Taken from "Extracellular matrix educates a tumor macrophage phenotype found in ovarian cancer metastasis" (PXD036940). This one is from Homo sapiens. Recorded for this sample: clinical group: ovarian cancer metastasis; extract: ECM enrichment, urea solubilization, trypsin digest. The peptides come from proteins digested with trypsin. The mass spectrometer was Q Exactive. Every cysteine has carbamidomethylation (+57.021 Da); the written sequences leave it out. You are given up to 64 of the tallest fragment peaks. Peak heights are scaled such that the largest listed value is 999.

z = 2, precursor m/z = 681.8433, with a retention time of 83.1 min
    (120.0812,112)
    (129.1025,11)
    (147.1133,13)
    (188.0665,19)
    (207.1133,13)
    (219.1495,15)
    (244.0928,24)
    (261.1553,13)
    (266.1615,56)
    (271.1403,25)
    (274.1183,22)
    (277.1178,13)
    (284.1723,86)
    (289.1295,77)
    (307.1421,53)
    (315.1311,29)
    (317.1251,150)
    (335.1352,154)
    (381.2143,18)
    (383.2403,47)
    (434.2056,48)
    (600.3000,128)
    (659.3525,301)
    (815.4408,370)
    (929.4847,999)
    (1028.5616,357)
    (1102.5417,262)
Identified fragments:
147.1133: y(1) +K
284.1723: y(2) +H
383.2403: y(3) +V
659.3525: y(5) +FE
815.4408: y(7) +GV
929.4847: y(8) +N
1028.5616: y(9) +V
188.0665: b(2) +[Carbamyl]-GS
335.1352: b(3) +F
434.2056: b(4) +V
129.1025: y(1)-H2O
266.1615: y(2)-H2O
317.1251: b(3)-H2O
307.1421: a(3)
271.1403: int. VNG
277.1178: int. FE
120.0812: imm(F)
Plausible peptides: {"[Carbamyl]-GSFVNGVFEVHK": 0.85}
Mods: carbamylation on the N-terminus | Chemical formula: C62H91N17O18 | Theoretical neutral mass: 1361.6728 Da | Precursor mass error: -0.6 ppm | Intensity explained: 82% | Bonds covered: 8 of 11 | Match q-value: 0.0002 | Protein's organism: Homo sapiens | Neutral mass: 1361.672 Da